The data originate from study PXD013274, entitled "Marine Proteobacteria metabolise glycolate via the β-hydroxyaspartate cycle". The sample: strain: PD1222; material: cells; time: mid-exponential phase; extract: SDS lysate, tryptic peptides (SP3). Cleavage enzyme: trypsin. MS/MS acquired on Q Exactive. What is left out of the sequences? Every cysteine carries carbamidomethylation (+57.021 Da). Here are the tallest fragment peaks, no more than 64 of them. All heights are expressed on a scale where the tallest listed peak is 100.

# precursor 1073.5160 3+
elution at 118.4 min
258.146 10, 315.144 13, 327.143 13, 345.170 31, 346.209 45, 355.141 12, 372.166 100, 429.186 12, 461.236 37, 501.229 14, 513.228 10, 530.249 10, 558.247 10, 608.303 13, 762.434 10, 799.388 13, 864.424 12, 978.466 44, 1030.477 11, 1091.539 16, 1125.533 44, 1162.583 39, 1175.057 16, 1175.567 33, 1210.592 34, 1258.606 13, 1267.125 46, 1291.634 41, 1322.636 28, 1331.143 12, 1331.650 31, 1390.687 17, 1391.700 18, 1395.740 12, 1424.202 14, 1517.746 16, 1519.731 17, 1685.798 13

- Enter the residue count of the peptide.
  28 residues long.

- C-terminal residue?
  Lysine, i.e. K.

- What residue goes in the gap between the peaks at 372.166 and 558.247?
  The two peaks differ by 186.081; this matches tryptophan (W), residue mass 186.079.

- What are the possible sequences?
  GQWWQLAVADEDTAKEVEALNQQFDAQK - 99%

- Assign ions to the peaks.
  346.209 [y3], 461.236 [y4], 608.303 [y5], 864.424 [y7], 978.466 [y8], 1091.539 [y9], 1162.583 [y10], 1291.634 [y11], 1390.687 [y12], 1519.731 [y13], 1125.533 [y20^2+], 1175.057 [y21^2+], 1210.592 [y22^2+], 1267.125 [y23^2+], 1331.143 [y24^2+], 1424.202 [y25^2+], 372.166 [b3], 558.247 [b4], 799.388 [b6], 258.146 [y2-17], 1258.606 [y23-17^2+], 1322.636 [y24-17^2+], 355.141 [b3-17], 530.249 [a4], 315.144 [internal QW], 1175.567 [y21^2+ M+1], 1331.650 [y24^2+ M+1], 1391.700 [y12 M+1]

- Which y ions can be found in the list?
  y3, y4, y5, y7, y8, y9, y10, y11, y12, y13, y20, y21, y22, y23, y24 and y25.

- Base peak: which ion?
  For m/z 372.166, the assignment is b3: the first 3 residues (GQW), charge 1+.